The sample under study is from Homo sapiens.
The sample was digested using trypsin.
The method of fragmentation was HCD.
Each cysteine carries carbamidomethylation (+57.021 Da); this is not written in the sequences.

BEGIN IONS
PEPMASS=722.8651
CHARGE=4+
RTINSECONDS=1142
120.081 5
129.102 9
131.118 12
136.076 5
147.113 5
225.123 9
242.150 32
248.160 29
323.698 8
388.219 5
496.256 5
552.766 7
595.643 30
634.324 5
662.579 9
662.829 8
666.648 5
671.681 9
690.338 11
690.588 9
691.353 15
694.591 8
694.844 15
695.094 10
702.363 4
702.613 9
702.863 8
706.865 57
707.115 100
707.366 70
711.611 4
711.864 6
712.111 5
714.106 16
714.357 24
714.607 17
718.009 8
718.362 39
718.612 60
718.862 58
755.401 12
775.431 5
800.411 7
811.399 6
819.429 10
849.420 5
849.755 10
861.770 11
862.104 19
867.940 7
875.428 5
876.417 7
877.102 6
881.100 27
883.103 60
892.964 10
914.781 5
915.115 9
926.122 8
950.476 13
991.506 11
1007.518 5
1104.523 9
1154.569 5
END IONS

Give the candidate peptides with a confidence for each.
LQTM[+15.9949]KEELDFQKNIYSEELRETK
Conf.: 0.99

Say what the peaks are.
- imm. F, 120.081
- y1-H2O, 129.102
- imm. Y, 136.076
- y1, 147.113
- b2-NH3, 225.123
- b2, 242.150
- y2, 248.160
- y5²⁺, 323.698
- y6²⁺, 388.219
- y8²⁺, 496.256
- b9²⁺, 552.766
- y14³⁺, 595.643
- y10²⁺, 634.324
- y21⁴⁺, 662.579
- y21⁴⁺ M+1, 662.829
- y16³⁺, 671.681
- y11²⁺, 691.353
- y22⁴⁺, 694.591
- y22⁴⁺ M+1, 694.844
- y22⁴⁺ M+2, 695.094
- p-CH4SO⁴⁺, 706.865
- p-CH4SO⁴⁺ M+1, 707.115
- p-CH4SO⁴⁺ M+2, 707.366
- p-H2O⁴⁺, 718.362
- p-NH3⁴⁺, 718.612
- p-NH3⁴⁺ M+1, 718.862
- y12²⁺, 755.401
- y6, 775.431
- y19³⁺, 800.411
- b13²⁺, 811.399
- y13²⁺, 819.429
- y20³⁺, 849.420
- y20³⁺ M+1, 849.755
- b14²⁺, 867.940
- b7, 876.417
- b21³⁺, 881.100
- y21³⁺, 883.103
- y14²⁺, 892.964
- b22³⁺, 914.781
- b22³⁺ M+1, 915.115
- y15²⁺, 950.476
- y8, 991.506
- b9, 1104.523
- y9, 1154.569